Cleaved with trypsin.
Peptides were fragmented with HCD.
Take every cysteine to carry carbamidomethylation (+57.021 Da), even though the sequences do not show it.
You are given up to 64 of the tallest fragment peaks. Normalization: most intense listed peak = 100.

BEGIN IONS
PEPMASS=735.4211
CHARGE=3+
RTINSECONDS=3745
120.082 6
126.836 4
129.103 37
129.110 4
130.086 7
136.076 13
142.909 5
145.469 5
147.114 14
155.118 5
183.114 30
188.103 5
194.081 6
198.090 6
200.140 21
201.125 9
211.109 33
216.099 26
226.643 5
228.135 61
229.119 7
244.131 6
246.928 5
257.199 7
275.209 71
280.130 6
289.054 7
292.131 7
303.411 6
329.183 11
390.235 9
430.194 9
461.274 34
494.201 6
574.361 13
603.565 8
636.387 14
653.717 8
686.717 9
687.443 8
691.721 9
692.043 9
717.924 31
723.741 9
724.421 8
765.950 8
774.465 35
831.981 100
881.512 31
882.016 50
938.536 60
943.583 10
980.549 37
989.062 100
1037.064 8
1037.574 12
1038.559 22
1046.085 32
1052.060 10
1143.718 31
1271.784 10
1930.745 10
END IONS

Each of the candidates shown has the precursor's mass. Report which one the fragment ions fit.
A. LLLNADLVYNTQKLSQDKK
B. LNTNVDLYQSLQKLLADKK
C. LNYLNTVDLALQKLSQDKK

LNTNVDLYQSLQKLLADKK, labeled B. Matched fragment ions of the b and y series: 4 for A, 18 for B and 8 for C.

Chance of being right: 99%
Assigned peaks:
y1	147.114
y2	275.209
y3	390.235
y4	461.274
y5	574.361
y6	687.443
y10	1143.718
y11	1271.784
y11 2+	636.387
y12 2+	717.924
y13 2+	774.465
y14 2+	831.981
y15 2+	881.512
y16 2+	938.536
y17 2+	989.062
y18 2+	1046.085
b2	228.135
b3	329.183
y1-H2O	129.103
y1-NH3	130.086
y2-H2O	257.199
y13-NH3 2+	765.950
y17-NH3 2+	980.549
y18-H2O 2+	1037.064
y18-NH3 2+	1037.574
b2-NH3	211.109
a2	200.140
int. SL-H2O	183.114
int. NT-CO	188.103
int. NT-H2O	198.090
int. SL	201.125
int. NT	216.099
int. DL	229.119
int. DK	244.131
int. YQ	292.131
int. TNVD	430.194
Imm-Y	136.076
y15 2+ iso1	882.016